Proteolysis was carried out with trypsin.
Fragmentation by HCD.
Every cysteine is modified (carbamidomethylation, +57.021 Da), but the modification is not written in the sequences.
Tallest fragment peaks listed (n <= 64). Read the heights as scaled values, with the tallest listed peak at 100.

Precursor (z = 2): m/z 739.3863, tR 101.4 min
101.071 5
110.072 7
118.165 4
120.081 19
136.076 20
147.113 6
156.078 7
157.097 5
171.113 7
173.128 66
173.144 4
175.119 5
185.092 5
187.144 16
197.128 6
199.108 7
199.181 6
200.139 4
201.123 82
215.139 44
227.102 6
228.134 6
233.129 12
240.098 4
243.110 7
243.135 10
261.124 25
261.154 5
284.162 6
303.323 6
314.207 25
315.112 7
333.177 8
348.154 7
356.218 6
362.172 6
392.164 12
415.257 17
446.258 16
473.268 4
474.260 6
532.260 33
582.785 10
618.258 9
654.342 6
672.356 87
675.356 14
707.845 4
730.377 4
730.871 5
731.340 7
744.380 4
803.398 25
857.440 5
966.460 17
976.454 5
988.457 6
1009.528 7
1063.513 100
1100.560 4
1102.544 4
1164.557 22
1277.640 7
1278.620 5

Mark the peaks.
mz,ion
147.113,y1 +K
333.177,y3 +GE
446.258,y4 +I
672.356,y6 +PE
803.398,y7 +M
966.460,y8 +Y
1063.513,y9 +P
532.260,y9++
1164.557,y10 +T
582.785,y10++
1277.640,y11 +I
201.123,b2 +SI
314.207,b3 +I
415.257,b4 +T
654.342,y6-H2O
173.128,a2
730.377,p-H2O++
730.871,p-NH3++
171.113,internal-IG
187.144,internal-IT-CO
197.128,internal-IT-H2O
199.108,internal-TP
215.139,internal-IT
227.102,internal-PE
233.129,internal-PY-CO
243.135,internal-EI
261.124,internal-PY
362.172,internal-TPY
392.164,internal-PYM
618.258,internal-PYMPE
731.340,internal-PYMPEI
136.076,Y immonium

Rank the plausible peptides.
SIITPYMPEIGEK 99%

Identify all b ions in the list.
b2, b3 and b4.

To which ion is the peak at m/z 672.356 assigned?
The peak at m/z 672.356 is assigned to y6, which represents the last 6 residues (PEIGEK), charge 1+.